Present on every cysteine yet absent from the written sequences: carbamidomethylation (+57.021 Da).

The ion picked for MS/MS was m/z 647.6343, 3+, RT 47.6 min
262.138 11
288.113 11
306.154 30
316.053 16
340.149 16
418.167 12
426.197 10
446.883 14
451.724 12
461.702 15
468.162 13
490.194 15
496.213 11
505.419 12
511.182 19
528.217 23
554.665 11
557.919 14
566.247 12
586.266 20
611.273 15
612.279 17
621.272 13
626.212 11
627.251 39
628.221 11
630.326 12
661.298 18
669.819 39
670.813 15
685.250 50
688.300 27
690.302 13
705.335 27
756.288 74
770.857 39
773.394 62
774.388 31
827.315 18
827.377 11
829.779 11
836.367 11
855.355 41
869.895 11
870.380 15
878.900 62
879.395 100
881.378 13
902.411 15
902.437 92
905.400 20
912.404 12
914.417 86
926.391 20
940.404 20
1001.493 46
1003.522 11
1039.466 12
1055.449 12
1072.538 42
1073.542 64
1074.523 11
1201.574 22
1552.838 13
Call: IASEMAHEAVELT[Dehydrated]AAEMR 0.60 or IASEMAHEAVELTAAE[Dehydrated]MR 0.20
Peak identities for the first candidate:
mz,ion
288.11,internal ASE
306.15,y2
418.17,y3-NH3
426.20,b8-H2O++
451.72,y8++
461.70,b9-H2O++
586.27,y16+++
661.30,y12-NH3++
669.82,y12++
705.34,y13++
770.86,y14++
773.39,y7
869.90,y16-H2O++
870.38,y16-NH3++
878.90,y16++
879.40,y16++ iso1
902.44,y8
905.40,y17-H2O++
914.42,y17++
940.40,b9
1001.49,y9
1039.47,b10
1072.54,y10
1201.57,y11

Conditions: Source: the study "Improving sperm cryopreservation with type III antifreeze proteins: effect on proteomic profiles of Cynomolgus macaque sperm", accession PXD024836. Conditions of this sample: organism: Macaca fascicularis; material: sperm. Digestion of the proteins employed trypsin. Measured on timsTOF Pro.